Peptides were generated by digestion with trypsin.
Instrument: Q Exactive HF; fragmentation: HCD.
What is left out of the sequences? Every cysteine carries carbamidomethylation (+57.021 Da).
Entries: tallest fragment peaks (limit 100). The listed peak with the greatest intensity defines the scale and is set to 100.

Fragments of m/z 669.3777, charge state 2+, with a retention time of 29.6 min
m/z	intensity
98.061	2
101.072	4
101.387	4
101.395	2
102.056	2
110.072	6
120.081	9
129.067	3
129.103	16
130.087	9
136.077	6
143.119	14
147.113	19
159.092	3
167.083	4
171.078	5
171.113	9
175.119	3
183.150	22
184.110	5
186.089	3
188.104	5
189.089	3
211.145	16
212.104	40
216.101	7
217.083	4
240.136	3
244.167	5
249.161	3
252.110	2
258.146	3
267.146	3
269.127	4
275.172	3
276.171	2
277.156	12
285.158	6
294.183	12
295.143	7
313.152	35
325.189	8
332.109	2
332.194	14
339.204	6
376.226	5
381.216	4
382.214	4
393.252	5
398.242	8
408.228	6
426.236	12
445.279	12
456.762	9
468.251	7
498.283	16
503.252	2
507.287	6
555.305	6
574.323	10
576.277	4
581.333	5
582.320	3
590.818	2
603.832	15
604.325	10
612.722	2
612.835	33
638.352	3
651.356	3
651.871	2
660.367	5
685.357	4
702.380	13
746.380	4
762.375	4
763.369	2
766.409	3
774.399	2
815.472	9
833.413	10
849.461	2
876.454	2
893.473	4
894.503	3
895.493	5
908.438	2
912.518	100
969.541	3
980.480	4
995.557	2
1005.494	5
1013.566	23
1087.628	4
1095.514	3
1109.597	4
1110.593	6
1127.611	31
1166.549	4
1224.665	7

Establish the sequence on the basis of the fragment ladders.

Precursor m/z 669.3777 at 2+ works out to 1336.741 Da neutral mass.

From the C-terminus, the y series, with water plus one proton (19.018) as its origin:
y1 147.113: +128.095 = K
y2 275.172: +128.059 = Q
y3 332.194: +57.022 = G
y4 445.279: +113.085 = L/I
y5 574.323: +129.044 = E
y6 702.380: +128.057 = Q
y7 815.472: +113.092 = L/I
y8 912.518: +97.046 = P
y9 1013.566: +101.048 = T
y10 1127.611: +114.045 = N
y11 1224.665: +97.054 = P
MH+ minus the last y ion: 113.08 = L/I

Stepping through the b ions from the N-terminus, beginning from a proton (1.007):
b2 211.145: +210.138 = a gap, perhaps L/I + P
b3 325.189: +114.044 = N
b4 426.236: +101.047 = T
b? 893.473: +467.237 = a gap (residues unknown)

The matching peptide is LPNTPLQELGQK; 1336.735 Da is its calculated mass. Caveat: nothing in these steps tells L from I.

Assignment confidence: 0.99
Peak annotations: 101.072 [imm(Q)], 102.056 [imm(E)], 129.103 [y1-H2O], 130.087 [y1-NH3], 143.119 [LG-CO internal], 147.113 [y1], 171.113 [LG internal], 183.150 [a2], 184.110 [PN-CO internal], 186.089 [GQ internal], 188.104 [NT-CO internal], 211.145 [b2], 212.104 [PN internal], 216.101 [NT internal], 258.146 [y2-NH3], 275.172 [y2], 295.143 [PNT-H2O internal], 313.152 [PNT internal], 325.189 [b3], 332.194 [y3], 339.204 [PLQ internal], 398.242 [a4], 426.236 [b4], 445.279 [y4], 456.762 [y8++], 468.251 [PLQE internal], 498.283 [y9-H2O++], 507.287 [y9++], 555.305 [y10-H2O++], 574.323 [y5], 581.333 [PLQEL internal], 603.832 [y11-H2O++], 604.325 [y11-NH3++], 612.835 [y11++], 638.352 [PLQELG internal], 660.367 [precursor-H2O++], 685.357 [y6-NH3], 702.380 [y6], 815.472 [y7], 876.454 [b8-NH3], 893.473 [b8], 894.503 [y8-H2O], 895.493 [y8-NH3], 912.518 [y8], 995.557 [y9-H2O], 1013.566 [y9], 1109.597 [y10-H2O], 1110.593 [y10-NH3], 1127.611 [y10], 1224.665 [y11]